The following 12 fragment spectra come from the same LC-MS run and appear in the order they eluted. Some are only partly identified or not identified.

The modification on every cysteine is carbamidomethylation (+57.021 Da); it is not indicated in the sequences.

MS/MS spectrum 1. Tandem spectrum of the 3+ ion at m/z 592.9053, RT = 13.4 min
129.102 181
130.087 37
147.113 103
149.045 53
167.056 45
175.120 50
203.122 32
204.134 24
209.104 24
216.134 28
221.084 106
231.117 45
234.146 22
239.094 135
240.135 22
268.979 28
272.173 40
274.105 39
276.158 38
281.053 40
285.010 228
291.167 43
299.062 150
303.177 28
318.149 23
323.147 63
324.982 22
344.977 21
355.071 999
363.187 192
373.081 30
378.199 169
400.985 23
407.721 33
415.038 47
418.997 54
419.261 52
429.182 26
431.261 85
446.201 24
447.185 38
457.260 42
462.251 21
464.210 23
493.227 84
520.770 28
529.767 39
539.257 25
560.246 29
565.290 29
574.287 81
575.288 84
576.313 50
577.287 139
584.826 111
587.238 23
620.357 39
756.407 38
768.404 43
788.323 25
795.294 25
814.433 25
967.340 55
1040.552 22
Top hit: NSDKDLHGDACDNCR [good, 90%]
Mods: only the fixed ones; Neutral mass: 1775.694 Da
Marked peaks: 175.120 -> y1, 274.105 -> y4-NH3²⁺, 587.238 -> precursor-NH3³⁺, 788.323 -> y13²⁺, 795.294 -> y6, 967.340 -> y8

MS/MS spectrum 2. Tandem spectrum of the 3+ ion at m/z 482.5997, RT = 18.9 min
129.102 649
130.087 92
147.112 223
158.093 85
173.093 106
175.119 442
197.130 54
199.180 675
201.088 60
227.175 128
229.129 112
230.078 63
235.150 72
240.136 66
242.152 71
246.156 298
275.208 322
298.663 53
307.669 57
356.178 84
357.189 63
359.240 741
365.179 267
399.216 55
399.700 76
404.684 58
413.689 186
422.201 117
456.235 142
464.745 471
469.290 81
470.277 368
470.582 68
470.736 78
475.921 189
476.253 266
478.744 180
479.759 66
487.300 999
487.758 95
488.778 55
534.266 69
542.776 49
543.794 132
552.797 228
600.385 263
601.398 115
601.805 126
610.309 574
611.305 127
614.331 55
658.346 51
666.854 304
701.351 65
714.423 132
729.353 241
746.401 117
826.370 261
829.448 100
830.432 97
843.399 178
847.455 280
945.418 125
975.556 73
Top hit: IIDEKTNELDKK [firm, 99%]
Mods: none; From protein: B30.2/SPRY domain-containing protein (si:ch211-14a17.10, A0A8P4GA14); Neutral mass: 1444.777 Da
Marked peaks: 129.102 -> y1-H2O, 130.087 -> y1-NH3, 147.112 -> y1, 199.180 -> a2, 227.175 -> b2, 275.208 -> y2, 479.759 -> y8-NH3²⁺, 543.794 -> y9-H2O²⁺, 552.797 -> y9²⁺, 601.805 -> y10-NH3²⁺, 610.309 -> y10²⁺, 658.346 -> y11-NH3²⁺, 666.854 -> y11²⁺, 746.401 -> y6, 829.448 -> y7-H2O, 830.432 -> y7-NH3, 847.455 -> y7, 975.556 -> y8
Probably mixed in: AERKEDNLQLAR/3 at m/z 481.59, with 175.119 -> y1, 201.088 -> b2, 246.156 -> y2, 357.189 -> b3, 359.240 -> y3, 487.300 -> y4, 600.385 -> y5, 714.423 -> y6, 729.353 -> b6, 843.399 -> b7

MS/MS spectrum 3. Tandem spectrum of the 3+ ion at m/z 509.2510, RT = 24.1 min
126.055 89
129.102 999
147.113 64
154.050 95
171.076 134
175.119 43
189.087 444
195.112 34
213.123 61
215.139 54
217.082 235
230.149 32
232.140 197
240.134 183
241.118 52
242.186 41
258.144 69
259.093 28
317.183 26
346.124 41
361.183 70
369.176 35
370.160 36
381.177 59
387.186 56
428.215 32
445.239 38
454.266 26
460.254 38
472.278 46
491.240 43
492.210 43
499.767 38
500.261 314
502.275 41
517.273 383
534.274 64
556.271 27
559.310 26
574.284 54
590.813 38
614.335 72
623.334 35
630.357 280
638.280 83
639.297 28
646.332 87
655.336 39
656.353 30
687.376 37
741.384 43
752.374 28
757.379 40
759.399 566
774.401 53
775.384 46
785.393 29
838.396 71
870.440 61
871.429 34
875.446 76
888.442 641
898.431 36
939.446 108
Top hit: SEELKTSLEQSM[Oxidation]K [firm, 99%]
Mods: oxidation on M12; From protein: Apolipoprotein A-IV (A0A8C4DD04); Neutral mass: 1524.731 Da
Marked peaks: 129.102 -> y1-H2O, 147.113 -> y1, 189.087 -> a2, 217.082 -> b2, 230.149 -> y2-CH4SO, 317.183 -> y3-CH4SO, 346.124 -> b3, 381.177 -> y3, 445.239 -> y4-CH4SO, 472.278 -> internal ELKT, 492.210 -> y4-NH3, 502.275 -> y9-CH4SO²⁺, 534.274 -> y9²⁺, 574.284 -> y5-CH4SO, 590.813 -> y10²⁺, 623.334 -> y11-CH4SO²⁺, 638.280 -> y5, 646.332 -> y11-H2O²⁺, 655.336 -> y11²⁺, 757.379 -> b7-H2O, 774.401 -> y7-CH4SO, 775.384 -> b7, 838.396 -> y7, 875.446 -> y8-CH4SO, 939.446 -> y8

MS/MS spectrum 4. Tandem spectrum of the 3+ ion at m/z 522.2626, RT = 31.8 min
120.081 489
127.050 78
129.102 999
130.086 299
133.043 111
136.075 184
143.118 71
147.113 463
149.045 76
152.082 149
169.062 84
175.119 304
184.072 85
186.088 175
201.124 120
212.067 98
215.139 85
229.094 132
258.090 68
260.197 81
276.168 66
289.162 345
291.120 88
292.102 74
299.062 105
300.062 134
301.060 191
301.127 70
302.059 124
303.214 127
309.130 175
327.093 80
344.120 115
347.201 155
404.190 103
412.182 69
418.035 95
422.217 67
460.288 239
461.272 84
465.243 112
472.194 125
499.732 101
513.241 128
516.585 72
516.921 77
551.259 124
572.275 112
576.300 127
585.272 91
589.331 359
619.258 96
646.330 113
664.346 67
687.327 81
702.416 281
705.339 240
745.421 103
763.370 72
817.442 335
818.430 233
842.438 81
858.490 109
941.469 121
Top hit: GNHYFKLEDNSLK [firm, 99%]
Mods: none; From protein: 72 kDa type IV collagenase (mmp2, A0A8C4DHJ8); Neutral mass: 1563.766 Da
Marked peaks: 120.081 -> imm. F, 129.102 -> y1-H2O, 130.086 -> y1-NH3, 136.075 -> imm. Y, 147.113 -> y1, 260.197 -> y2, 291.120 -> b3-H2O, 292.102 -> b3-NH3, 301.127 -> b5-H2O²⁺, 309.130 -> b3, 461.272 -> y4, 465.243 -> y11³⁺, 472.194 -> b4, 516.585 -> precursor-NH3³⁺, 516.921 -> precursor-NH3³⁺ iso1, 576.300 -> y5, 619.258 -> b5, 687.327 -> y6-H2O, 705.339 -> y6, 818.430 -> y7, 842.438 -> b7-H2O

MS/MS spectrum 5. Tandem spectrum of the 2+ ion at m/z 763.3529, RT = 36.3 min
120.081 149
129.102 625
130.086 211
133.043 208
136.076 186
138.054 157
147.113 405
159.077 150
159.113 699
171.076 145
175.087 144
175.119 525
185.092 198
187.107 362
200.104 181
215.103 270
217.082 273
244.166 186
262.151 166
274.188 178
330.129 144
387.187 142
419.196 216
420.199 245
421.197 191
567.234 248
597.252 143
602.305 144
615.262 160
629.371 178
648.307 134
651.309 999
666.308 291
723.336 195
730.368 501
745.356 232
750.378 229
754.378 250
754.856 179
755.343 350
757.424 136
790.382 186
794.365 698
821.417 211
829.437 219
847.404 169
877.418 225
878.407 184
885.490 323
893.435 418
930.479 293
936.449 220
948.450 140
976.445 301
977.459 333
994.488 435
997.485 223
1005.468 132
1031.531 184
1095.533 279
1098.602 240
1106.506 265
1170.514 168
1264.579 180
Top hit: VDDTTTVQVNM[Oxidation]MR [tentative, 55%] or VDDTTTVQVNMM[Oxidation]R [tentative, 45%]
The peaks do not settle the modification site.
From protein: Serpin domain-containing protein (LOC127368456, A0A8C4H2Q1); Neutral mass: 1524.691 Da
Marked peaks (top candidate): 175.119 -> y1, 187.107 -> a2, 215.103 -> b2, 330.129 -> b3, 567.234 -> y4, 602.305 -> y5-CH4SO, 615.262 -> b6-H2O, 666.308 -> y5, 730.368 -> y6-CH4SO, 794.365 -> y6, 829.437 -> y7-CH4SO, 893.435 -> y7, 930.479 -> y8-CH4SO, 977.459 -> y8-NH3, 994.488 -> y8, 1031.531 -> y9-CH4SO, 1095.533 -> y9

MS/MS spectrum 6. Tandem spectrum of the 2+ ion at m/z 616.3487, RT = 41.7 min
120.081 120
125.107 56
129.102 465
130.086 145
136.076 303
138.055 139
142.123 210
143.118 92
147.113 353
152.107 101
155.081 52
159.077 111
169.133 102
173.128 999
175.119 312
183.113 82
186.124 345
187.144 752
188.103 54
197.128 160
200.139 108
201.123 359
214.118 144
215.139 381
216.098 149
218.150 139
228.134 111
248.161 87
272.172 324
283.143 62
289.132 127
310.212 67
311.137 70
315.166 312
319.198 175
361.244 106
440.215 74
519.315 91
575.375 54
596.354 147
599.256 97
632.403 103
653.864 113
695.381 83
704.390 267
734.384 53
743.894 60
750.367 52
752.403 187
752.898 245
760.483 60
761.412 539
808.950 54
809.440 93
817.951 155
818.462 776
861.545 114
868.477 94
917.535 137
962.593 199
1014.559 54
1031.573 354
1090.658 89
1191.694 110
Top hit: TVNVGGETIITK [firm, 99%]
Mods: none; From protein: Urokinase plasminogen activator surface receptor (LOC127366580, A0A8C4DPT5); Neutral mass: 1230.683 Da
Marked peaks: 129.102 -> y1-H2O, 130.086 -> y1-NH3, 147.113 -> y1, 173.128 -> a2, 183.113 -> b2-H2O, 201.123 -> b2, 214.118 -> internal VGG, 248.161 -> y2, 315.166 -> b3, 361.244 -> y3, 575.375 -> y5, 818.462 -> y8, 917.535 -> y9, 1031.573 -> y10

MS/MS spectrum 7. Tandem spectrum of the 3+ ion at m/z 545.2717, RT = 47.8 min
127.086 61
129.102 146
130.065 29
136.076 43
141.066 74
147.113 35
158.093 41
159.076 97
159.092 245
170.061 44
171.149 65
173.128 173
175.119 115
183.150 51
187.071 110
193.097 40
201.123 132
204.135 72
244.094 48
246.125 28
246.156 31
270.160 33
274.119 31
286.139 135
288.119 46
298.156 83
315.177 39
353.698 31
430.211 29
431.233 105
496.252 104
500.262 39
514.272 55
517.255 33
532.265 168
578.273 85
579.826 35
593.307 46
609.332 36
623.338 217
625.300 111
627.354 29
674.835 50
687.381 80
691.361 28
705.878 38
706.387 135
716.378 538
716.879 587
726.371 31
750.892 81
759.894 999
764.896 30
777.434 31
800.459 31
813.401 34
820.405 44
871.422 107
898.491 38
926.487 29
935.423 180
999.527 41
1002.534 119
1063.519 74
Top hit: ADVVWKDEIM[Oxidation]NAAR [firm, 99%]
Mods: oxidation on M10; From protein: EGF-like domain-containing protein (LOC127374539, A0A8C4H5Z3); Neutral mass: 1632.793 Da
Marked peaks: 158.093 -> y1-NH3, 159.076 -> a2, 159.092 -> imm. W, 175.119 -> y1, 187.071 -> b2, 246.156 -> y2, 286.139 -> b3, 430.211 -> internal WKD, 431.233 -> y4, 500.262 -> y9-CH4SO²⁺, 514.272 -> y5-CH4SO, 532.265 -> y9²⁺, 578.273 -> y5, 593.307 -> y10-CH4SO²⁺, 625.300 -> y10²⁺, 627.354 -> y6-CH4SO, 674.835 -> y11²⁺, 691.361 -> y6, 820.405 -> y7, 871.422 -> y8-CH4SO, 935.423 -> y8, 999.527 -> y9-CH4SO, 1063.519 -> y9
Probably mixed in: ISWSRPQAPITGYR/3 at m/z 544.63, with 201.123 -> b2, 496.252 -> y4, 609.332 -> y5, 706.387 -> y6, 926.487 -> b8, 1002.534 -> y9

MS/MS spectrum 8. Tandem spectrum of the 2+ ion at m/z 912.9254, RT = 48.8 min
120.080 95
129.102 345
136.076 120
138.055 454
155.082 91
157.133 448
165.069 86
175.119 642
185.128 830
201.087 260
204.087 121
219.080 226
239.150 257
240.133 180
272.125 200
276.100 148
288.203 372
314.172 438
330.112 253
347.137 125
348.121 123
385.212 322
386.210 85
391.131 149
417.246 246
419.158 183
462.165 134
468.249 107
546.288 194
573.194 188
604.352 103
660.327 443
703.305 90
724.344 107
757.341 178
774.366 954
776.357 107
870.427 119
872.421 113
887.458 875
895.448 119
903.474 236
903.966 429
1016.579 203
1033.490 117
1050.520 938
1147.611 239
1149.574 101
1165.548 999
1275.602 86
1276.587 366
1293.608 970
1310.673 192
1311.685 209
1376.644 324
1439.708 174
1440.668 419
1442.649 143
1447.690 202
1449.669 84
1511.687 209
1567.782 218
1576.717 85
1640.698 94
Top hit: IAEAM[Oxidation]QDYLNNEEIR [firm, 99%]
Mods: oxidation on M5; From protein: Vitellogenin domain-containing protein (apobb.1, A0A8C4GX89); Neutral mass: 1823.836 Da
Marked peaks: 136.076 -> imm. Y, 157.133 -> a2, 175.119 -> y1, 185.128 -> b2, 201.087 -> internal AE, 219.080 -> internal AM[Oxidation], 272.125 -> internal AEA, 276.100 -> internal M[Oxidation]Q, 288.203 -> y2, 314.172 -> b3, 330.112 -> internal EAM[Oxidation]-H2O, 347.137 -> internal AM[Oxidation]Q, 348.121 -> internal EAM[Oxidation], 385.212 -> b4, 391.131 -> internal M[Oxidation]QD, 417.246 -> y3, 419.158 -> internal AEAM[Oxidation], 462.165 -> internal AM[Oxidation]QD, 468.249 -> b5-CH4SO, 546.288 -> y4, 660.327 -> y5, 757.341 -> y6-NH3, 870.427 -> y7-NH3, 887.458 -> y7, 1033.490 -> y8-NH3, 1050.520 -> y8, 1165.548 -> y9, 1275.602 -> y10-H2O, 1276.587 -> y10-NH3, 1293.608 -> y10, 1376.644 -> y11-CH4SO, 1447.690 -> y12-CH4SO, 1511.687 -> y12, 1576.717 -> y13-CH4SO
Probably mixed in: QKQEYMELGLTQTVR/2 at m/z 912.47, with 1016.579 -> y9, 1147.611 -> y10, 1310.673 -> y11, 1567.782 -> y13

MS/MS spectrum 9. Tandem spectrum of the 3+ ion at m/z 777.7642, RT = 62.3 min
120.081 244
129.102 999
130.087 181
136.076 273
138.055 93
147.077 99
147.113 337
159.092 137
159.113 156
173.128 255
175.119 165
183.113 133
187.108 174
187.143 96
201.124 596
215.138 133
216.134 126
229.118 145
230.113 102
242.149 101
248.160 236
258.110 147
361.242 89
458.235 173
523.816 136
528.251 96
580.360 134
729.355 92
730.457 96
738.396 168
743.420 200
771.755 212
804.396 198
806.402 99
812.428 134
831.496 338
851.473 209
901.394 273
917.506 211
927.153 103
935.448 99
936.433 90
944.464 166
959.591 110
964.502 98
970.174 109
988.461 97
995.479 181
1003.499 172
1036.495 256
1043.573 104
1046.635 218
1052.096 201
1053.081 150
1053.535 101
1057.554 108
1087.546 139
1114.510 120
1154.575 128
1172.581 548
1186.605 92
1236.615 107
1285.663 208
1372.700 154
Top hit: EVTSLREELDISKTQLQLTK [firm, 99%]
Mods: none; From protein: C1q domain-containing protein (LOC127369262, A0A8C4H1B5); Neutral mass: 2330.271 Da
Marked peaks: 129.102 -> y1-H2O, 130.087 -> y1-NH3, 147.113 -> y1, 201.124 -> a2, 229.118 -> b2, 248.160 -> y2, 361.242 -> y3, 523.816 -> y9²⁺, 580.360 -> y10²⁺, 730.457 -> y6, 771.755 -> precursor-H2O³⁺, 831.496 -> y7, 944.464 -> b8, 959.591 -> y8, 1043.573 -> y18-NH3²⁺, 1046.635 -> y9, 1052.096 -> y18²⁺, 1057.554 -> b9, 1154.575 -> b10-H2O, 1172.581 -> b10, 1285.663 -> b11, 1372.700 -> b12

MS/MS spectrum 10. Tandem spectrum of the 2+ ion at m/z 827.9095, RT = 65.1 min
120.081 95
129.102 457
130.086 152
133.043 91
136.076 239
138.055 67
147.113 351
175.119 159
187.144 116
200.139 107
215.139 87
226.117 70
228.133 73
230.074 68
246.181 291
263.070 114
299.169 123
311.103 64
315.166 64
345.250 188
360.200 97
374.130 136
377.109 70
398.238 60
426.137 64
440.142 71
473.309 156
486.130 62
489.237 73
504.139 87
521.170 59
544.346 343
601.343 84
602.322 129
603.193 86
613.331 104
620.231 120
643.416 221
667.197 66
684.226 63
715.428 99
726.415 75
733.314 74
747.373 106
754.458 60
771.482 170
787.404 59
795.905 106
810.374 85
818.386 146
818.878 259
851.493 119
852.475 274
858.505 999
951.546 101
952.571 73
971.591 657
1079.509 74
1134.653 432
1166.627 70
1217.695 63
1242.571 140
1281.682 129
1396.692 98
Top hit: GSNDM[Oxidation]YLSQVAQVVK [firm, 99%]
Mods: oxidation on M5; From protein: Cystatin C (amyloid angiopathy and cerebral hemorrhage) (A0A8C4DDY2); Neutral mass: 1653.804 Da
Marked peaks: 129.102 -> y1-H2O, 130.086 -> y1-NH3, 136.076 -> imm. Y, 147.113 -> y1, 200.139 -> internal QV-CO, 228.133 -> internal QV, 246.181 -> y2, 263.070 -> internal DM[Oxidation], 299.169 -> internal QVA, 315.166 -> internal SQV, 345.250 -> y3, 374.130 -> b4, 398.238 -> internal VAQV, 473.309 -> y4, 504.139 -> b5-NH3, 521.170 -> b5, 544.346 -> y5, 620.231 -> b6-CH4SO, 643.416 -> y6, 667.197 -> b6-NH3, 684.226 -> b6, 733.314 -> b7-CH4SO, 747.373 -> y13-NH3²⁺, 858.505 -> y8, 971.591 -> y9, 1134.653 -> y10, 1217.695 -> y11-CH4SO, 1281.682 -> y11

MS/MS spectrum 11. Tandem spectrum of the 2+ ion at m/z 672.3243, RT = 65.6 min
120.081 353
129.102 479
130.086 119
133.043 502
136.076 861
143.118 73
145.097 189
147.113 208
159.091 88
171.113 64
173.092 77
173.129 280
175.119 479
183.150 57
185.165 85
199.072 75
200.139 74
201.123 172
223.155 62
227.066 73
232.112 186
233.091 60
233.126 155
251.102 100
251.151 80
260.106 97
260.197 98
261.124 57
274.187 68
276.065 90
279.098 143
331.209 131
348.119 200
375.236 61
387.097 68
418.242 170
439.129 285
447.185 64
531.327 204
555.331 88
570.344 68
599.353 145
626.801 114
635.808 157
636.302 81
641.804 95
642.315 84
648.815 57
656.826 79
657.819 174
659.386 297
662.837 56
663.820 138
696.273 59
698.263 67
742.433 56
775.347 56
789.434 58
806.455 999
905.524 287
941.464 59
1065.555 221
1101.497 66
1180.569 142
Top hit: YDCVFQLSGVR [firm, 99%]
Mods: only the fixed ones; Neutral mass: 1342.634 Da
Marked peaks: 120.081 -> imm. F, 133.043 -> imm. C(cam), 136.076 -> imm. Y, 173.129 -> internal LS-CO, 175.119 -> y1, 201.123 -> internal LS, 232.112 -> internal CV-CO, 251.102 -> a2, 260.106 -> internal CV, 274.187 -> y2, 276.065 -> internal DC, 279.098 -> b2, 331.209 -> y3, 418.242 -> y4, 439.129 -> b3, 531.327 -> y5, 659.386 -> y6, 789.434 -> y7-NH3, 806.455 -> y7, 905.524 -> y8, 1065.555 -> y9, 1180.569 -> y10

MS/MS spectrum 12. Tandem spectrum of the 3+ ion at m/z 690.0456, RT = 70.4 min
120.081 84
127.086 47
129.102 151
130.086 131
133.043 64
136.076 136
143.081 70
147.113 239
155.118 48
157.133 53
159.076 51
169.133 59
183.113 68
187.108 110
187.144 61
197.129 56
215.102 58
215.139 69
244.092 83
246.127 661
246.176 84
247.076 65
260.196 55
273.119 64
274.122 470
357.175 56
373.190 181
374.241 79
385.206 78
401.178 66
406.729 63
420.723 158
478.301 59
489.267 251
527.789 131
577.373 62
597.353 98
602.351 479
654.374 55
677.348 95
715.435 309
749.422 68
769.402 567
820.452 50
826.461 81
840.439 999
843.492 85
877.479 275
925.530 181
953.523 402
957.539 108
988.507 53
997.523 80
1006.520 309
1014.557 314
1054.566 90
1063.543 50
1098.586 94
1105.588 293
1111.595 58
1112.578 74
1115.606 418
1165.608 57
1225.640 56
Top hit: LRMPVGDAITGNQILDQVK [firm, 99%]
Mods: none; From protein: Vitellogenin domain-containing protein (apobb.1, A0A8C4GX89); Neutral mass: 2067.115 Da
Marked peaks: 127.086 -> b2-NH3²⁺, 129.102 -> y1-H2O, 130.086 -> y1-NH3, 147.113 -> y1, 159.076 -> internal TG, 169.133 -> internal PV-CO, 187.144 -> internal IT-CO, 197.129 -> internal PV, 215.139 -> internal IT, 244.092 -> internal DQ, 273.119 -> internal TGN, 357.175 -> internal LDQ, 374.241 -> y3, 385.206 -> b7²⁺, 401.178 -> internal TGNQ, 420.723 -> b8²⁺, 489.267 -> y4, 527.789 -> b10²⁺, 597.353 -> b5, 602.351 -> y5, 654.374 -> b6, 677.348 -> b13²⁺, 715.435 -> y6, 769.402 -> b7, 826.461 -> y7-NH3, 840.439 -> b8, 843.492 -> y7, 925.530 -> a9, 953.523 -> b9, 957.539 -> y8, 997.523 -> y9-NH3, 1014.557 -> y9, 1054.566 -> b10, 1098.586 -> y10-NH3, 1111.595 -> b11, 1115.606 -> y10, 1225.640 -> b12
Probably mixed in: CLVEGAGDVAFIK/2 at m/z 689.85, with 260.196 -> y2, 274.122 -> b2, 373.190 -> b3, 478.301 -> y4, 577.373 -> y5, 749.422 -> y7, 820.452 -> y8, 877.479 -> y9, 1006.520 -> y10, 1105.588 -> y11

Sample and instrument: The sample was obtained from Dicentrarchus labrax. Sample conditions: material: blood serum. The protease used was trypsin. Instrument used: Orbitrap Exploris 480.